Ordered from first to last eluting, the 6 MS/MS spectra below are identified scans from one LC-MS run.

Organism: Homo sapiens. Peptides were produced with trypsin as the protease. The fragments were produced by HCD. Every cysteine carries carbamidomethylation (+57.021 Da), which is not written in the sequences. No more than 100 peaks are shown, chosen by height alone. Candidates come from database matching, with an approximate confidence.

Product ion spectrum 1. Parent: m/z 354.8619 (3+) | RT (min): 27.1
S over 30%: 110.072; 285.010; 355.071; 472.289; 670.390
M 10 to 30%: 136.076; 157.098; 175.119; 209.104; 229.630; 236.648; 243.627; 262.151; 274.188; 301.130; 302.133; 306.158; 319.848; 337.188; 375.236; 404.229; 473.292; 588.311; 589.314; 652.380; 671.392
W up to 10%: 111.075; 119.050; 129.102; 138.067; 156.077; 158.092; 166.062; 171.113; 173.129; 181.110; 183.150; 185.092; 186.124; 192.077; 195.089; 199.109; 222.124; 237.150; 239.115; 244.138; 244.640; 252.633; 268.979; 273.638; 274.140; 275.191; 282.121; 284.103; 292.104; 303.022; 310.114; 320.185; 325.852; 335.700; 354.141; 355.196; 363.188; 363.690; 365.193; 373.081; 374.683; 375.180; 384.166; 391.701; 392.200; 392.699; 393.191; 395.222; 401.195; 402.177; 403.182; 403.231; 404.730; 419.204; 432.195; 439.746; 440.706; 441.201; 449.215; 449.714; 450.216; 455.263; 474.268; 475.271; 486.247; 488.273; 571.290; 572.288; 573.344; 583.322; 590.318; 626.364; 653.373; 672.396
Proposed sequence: SPAHPTPLSR
ID confidence: very strong, 99%
Chemical formula: C46H75N15O14; Precursor mass error: +2.0 ppm; Stretches of unproven order: none
Peak labels: 110.072 -> imm(H); 111.075 -> imm(H)+i; 157.098 -> a2; 158.092 -> y1-NH3; 171.113 -> int. PT-CO; 175.119 -> y1; 181.110 -> int. AH-CO; 185.092 -> b2; 199.109 -> int. PT; 209.104 -> int. AH; 236.648 -> y4²⁺; 237.150 -> y4²⁺+i; 244.138 -> y2-H2O; 262.151 -> y2; 306.158 -> int. PAH; 325.852 -> y9³⁺; 335.700 -> y6²⁺; 365.193 -> a4; 375.180 -> b4-H2O; 375.236 -> y3; 393.191 -> b4; 395.222 -> y7-H2O²⁺; 404.229 -> y7²⁺; 404.730 -> y7²⁺+i; 439.746 -> y8²⁺; 455.263 -> y4-NH3; 472.289 -> y4; 473.292 -> y4+i; 488.273 -> y9²⁺; 573.344 -> y5; 652.380 -> y6-H2O; 670.390 -> y6; 671.392 -> y6+i; 672.396 -> y6+2i

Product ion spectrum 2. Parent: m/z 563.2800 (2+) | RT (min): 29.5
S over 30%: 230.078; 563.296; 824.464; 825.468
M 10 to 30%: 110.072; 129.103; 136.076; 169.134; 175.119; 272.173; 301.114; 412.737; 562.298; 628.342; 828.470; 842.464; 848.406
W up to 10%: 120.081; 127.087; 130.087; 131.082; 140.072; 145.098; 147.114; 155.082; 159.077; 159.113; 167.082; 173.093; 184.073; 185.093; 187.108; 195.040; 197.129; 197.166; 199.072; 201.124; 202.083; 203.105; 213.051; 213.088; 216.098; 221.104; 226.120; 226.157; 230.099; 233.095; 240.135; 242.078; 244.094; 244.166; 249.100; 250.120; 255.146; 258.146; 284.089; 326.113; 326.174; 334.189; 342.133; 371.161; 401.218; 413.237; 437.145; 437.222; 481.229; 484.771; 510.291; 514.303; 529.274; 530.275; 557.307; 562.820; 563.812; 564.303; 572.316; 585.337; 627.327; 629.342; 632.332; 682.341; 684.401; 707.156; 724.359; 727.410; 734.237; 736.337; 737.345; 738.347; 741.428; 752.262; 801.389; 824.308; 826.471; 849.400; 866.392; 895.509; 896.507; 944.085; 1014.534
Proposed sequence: NDAPVVQEPR via the M+1 peak
ID confidence: strong, 90%
Chemical formula: C47H77N15O17; Stretches of unproven order: N1-D2
Peak labels: 169.134 -> int. PV-CO; 175.119 -> y1; 197.129 -> int. PV; 202.083 -> a2; 213.051 -> b2-NH3; 230.078 -> b2; 255.146 -> y2-NH3; 272.173 -> y2; 284.089 -> b3-NH3; 301.114 -> b3; 401.218 -> y3; 412.737 -> y7²⁺; 413.237 -> y7²⁺+i; 529.274 -> y4; 530.275 -> y4+i; 628.342 -> y5; 629.342 -> y5+i; 724.359 -> b7; 727.410 -> y6; 824.464 -> y7; 825.468 -> y7+i; 826.471 -> y7+2i; 895.509 -> y8; 896.507 -> y8+i

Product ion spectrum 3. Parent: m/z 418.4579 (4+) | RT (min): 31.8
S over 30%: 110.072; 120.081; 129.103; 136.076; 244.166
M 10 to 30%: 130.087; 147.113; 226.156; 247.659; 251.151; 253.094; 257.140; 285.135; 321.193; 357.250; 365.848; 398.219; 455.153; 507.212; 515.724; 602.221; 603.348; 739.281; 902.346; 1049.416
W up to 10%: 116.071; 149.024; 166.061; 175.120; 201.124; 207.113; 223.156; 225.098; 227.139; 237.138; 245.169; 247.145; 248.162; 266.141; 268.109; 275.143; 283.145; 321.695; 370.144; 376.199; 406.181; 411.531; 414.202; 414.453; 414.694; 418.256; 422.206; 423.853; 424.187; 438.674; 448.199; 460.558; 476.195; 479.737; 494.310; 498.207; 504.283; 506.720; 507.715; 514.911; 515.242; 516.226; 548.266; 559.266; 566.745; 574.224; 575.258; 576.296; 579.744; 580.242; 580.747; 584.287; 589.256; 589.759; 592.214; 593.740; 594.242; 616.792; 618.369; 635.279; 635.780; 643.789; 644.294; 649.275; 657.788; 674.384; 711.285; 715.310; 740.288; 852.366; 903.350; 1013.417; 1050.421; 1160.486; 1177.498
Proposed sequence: KYFHHN(+0.98)SDFHIPK
ID confidence: very strong, 99%
Chemical formula: C79H107N21O20; Precursor mass error: +1.4 ppm; Stretches of unproven order: S7-D8
Peak labels: 110.072 -> imm(H); 120.081 -> imm(F); 129.103 -> y1-H2O; 130.087 -> y1-NH3; 136.076 -> imm(Y); 147.113 -> y1; 223.156 -> int. HI-CO; 225.098 -> int. HN(+0.98)-CO; 226.156 -> y2-H2O; 227.139 -> y2-NH3; 244.166 -> y2; 245.169 -> y2+i; 247.659 -> y4²⁺; 248.162 -> y4²⁺+i; 251.151 -> int. HI; 253.094 -> int. HN(+0.98); 257.140 -> int. FH-CO; 275.143 -> b2-NH3; 285.135 -> int. FH; 321.193 -> y5²⁺; 321.695 -> y5²⁺+i; 357.250 -> y3; 365.848 -> y9³⁺; 398.219 -> int. FHI; 406.181 -> b6-NH3²⁺; 411.531 -> y10³⁺; 414.202 -> parent-NH3⁴⁺; 414.453 -> parent-NH3⁴⁺+i; 414.694 -> b6²⁺; 422.206 -> b3-NH3; 448.199 -> int. YFH; 455.153 -> int. HN(+0.98)SD; 460.558 -> y11³⁺; 479.737 -> y8²⁺; 494.310 -> y4; 506.720 -> b8-H2O²⁺; 507.212 -> b8-NH3²⁺; 507.715 -> b8-NH3²⁺+i; 514.911 -> y12³⁺; 515.242 -> y12³⁺+i; 515.724 -> b8²⁺; 516.226 -> b8²⁺+i; 548.266 -> y9²⁺; 559.266 -> b4-NH3; 576.296 -> b4; 589.256 -> b9²⁺; 589.759 -> b9²⁺+i; 616.792 -> y10²⁺; 649.275 -> b10-NH3²⁺; 657.788 -> b10²⁺; 1013.417 -> b8-NH3; 1160.486 -> b9-NH3

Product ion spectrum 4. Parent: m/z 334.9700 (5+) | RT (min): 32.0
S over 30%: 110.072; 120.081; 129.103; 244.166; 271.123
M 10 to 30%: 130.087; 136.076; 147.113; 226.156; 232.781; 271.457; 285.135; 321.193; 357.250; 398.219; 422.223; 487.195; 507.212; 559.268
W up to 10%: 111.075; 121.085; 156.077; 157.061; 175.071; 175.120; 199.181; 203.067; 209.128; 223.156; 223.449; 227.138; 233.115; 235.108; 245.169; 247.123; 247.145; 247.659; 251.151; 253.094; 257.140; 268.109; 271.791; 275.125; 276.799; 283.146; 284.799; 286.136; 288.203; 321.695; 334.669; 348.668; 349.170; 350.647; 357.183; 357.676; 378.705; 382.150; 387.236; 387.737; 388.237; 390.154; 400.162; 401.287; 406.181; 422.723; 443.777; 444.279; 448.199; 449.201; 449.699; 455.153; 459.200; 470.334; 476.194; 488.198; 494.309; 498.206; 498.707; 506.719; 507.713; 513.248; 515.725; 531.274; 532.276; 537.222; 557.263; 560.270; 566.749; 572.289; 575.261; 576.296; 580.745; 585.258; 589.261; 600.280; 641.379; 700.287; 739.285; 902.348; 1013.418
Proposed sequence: KYFHHN(+0.98)SDFHIPK
ID confidence: strong, 95%
Chemical formula: C79H107N21O20; Precursor mass error: +8.1 ppm; Stretches of unproven order: K1-H4
Peak labels: 110.072 -> imm(H); 111.075 -> imm(H)+i; 120.081 -> imm(F); 121.085 -> imm(F)+i; 129.103 -> y1-H2O; 130.087 -> y1-NH3; 136.076 -> imm(Y); 147.113 -> y1; 175.071 -> int. N(+0.98)S-CO; 203.067 -> int. N(+0.98)S; 223.156 -> int. HI-CO; 226.156 -> y2-H2O; 227.138 -> y2-NH3; 244.166 -> y2; 245.169 -> y2+i; 247.659 -> y4²⁺; 251.151 -> int. HI; 253.094 -> int. HN(+0.98); 257.140 -> int. FH-CO; 275.125 -> int. HH; 276.799 -> b6³⁺; 285.135 -> int. FH; 286.136 -> int. FH+i; 321.193 -> y5²⁺; 321.695 -> y5²⁺+i; 348.668 -> b5-NH3²⁺; 349.170 -> b5-NH3²⁺+i; 357.183 -> b5²⁺; 357.250 -> y3; 378.705 -> y6²⁺; 390.154 -> int. HHN(+0.98); 398.219 -> int. FHI; 400.162 -> int. DFH; 406.181 -> b6-NH3²⁺; 422.223 -> y7²⁺; 422.723 -> y7²⁺+i; 448.199 -> int. YFH; 449.201 -> int. YFH+i; 455.153 -> int. HN(+0.98)SD; 487.195 -> int. SDFH; 488.198 -> int. SDFH+i; 494.309 -> y4; 506.719 -> b8-H2O²⁺; 507.212 -> b8-NH3²⁺; 507.713 -> b8-NH3²⁺+i; 513.248 -> int. DFHI; 515.725 -> b8²⁺; 537.222 -> int. FHHN(+0.98); 559.268 -> b4-NH3; 560.270 -> b4-NH3+i; 576.296 -> b4; 580.745 -> b9-NH3²⁺; 585.258 -> int. YFHH; 589.261 -> b9²⁺; 641.379 -> y5; 1013.418 -> b8-NH3

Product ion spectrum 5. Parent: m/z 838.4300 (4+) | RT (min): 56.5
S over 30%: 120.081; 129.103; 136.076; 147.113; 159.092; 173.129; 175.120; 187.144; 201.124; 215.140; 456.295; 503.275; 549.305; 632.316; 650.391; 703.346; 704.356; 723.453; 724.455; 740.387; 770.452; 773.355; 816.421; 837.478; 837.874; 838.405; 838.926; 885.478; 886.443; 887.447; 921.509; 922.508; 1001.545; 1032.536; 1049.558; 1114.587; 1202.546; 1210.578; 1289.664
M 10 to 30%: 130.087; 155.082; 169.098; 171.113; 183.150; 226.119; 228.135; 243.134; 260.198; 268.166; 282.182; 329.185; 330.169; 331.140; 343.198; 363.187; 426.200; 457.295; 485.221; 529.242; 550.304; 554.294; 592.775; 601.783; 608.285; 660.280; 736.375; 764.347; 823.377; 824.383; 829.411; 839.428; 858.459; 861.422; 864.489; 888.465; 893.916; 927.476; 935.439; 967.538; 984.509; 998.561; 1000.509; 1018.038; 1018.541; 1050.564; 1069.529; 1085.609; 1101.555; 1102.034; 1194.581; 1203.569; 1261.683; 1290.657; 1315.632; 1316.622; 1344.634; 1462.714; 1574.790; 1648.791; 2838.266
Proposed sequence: NREEMLLNSDIFWKPQEAVQGDVGSFVLK via the M+1 peak
ID confidence: strong, 85%
Chemical formula: C150H233N39O46S; Stretches of unproven order: N1-E4, S9-D10, K14-A18, D22-V23, G24-V27
Peak labels: 120.081 -> imm(F); 129.103 -> y1-H2O; 130.087 -> y1-NH3; 147.113 -> y1; 159.092 -> imm(W); 260.198 -> y2; 426.200 -> int. PQEA; 529.242 -> b4; 592.775 -> b10-H2O²⁺; 601.783 -> b10²⁺; 650.391 -> y6; 660.280 -> b5; 773.355 -> b6; 829.411 -> b21³⁺; 858.459 -> a7; 864.489 -> y8; 886.443 -> b7; 887.447 -> b7+i; 921.509 -> y9; 922.508 -> y9+i; 1000.509 -> b8; 1018.038 -> y18²⁺; 1018.541 -> y18²⁺+i; 1032.536 -> y10-NH3; 1049.558 -> y10; 1050.564 -> y10+i; 1069.529 -> b9-H2O; 1101.555 -> b18²⁺; 1202.546 -> b10; 1315.632 -> b11; 1462.714 -> b12; 1648.791 -> b13

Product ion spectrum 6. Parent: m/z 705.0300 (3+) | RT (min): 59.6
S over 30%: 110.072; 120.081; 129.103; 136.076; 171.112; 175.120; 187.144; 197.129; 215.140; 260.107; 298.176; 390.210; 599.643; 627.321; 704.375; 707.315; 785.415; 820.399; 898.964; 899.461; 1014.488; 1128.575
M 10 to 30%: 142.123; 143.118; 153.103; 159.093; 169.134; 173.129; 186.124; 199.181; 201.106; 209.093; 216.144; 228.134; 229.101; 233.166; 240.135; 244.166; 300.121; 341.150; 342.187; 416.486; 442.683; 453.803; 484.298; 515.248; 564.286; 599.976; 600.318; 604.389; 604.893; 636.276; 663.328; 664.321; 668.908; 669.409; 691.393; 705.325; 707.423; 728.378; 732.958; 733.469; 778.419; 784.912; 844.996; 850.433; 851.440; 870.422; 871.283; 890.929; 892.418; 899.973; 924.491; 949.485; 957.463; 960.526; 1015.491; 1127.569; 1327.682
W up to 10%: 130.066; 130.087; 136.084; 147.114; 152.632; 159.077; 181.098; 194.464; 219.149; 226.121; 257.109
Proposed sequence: LTTPMLQSLLGHLAMDSQR via the M+1 peak
ID confidence: strong, 90%
Chemical formula: C90H154N26O28S2; Stretches of unproven order: L1-T2, S8-L9, M15-D16, S17-Q18
Peak labels: 110.072 -> imm(H); 143.118 -> int. LG-CO; 171.112 -> int. LG; 175.120 -> y1; 187.144 -> a2; 197.129 -> b2-H2O; 201.106 -> int. PM-CO; 215.140 -> b2; 216.144 -> b2+i; 229.101 -> int. PM; 298.176 -> b3-H2O; 342.187 -> int. PML; 390.210 -> y3; 564.286 -> y10²⁺; 599.643 -> y16³⁺; 599.976 -> y16³⁺+i; 636.276 -> y5; 707.315 -> y6; 728.378 -> y13²⁺; 784.912 -> y14²⁺; 785.415 -> b7; 820.399 -> y7; 850.433 -> y15²⁺; 898.964 -> y16²⁺; 899.461 -> y16²⁺+i; 949.485 -> y17²⁺; 957.463 -> y8; 1014.488 -> y9; 1015.491 -> y9+i; 1127.569 -> y10; 1128.575 -> y10+i; 1327.682 -> y12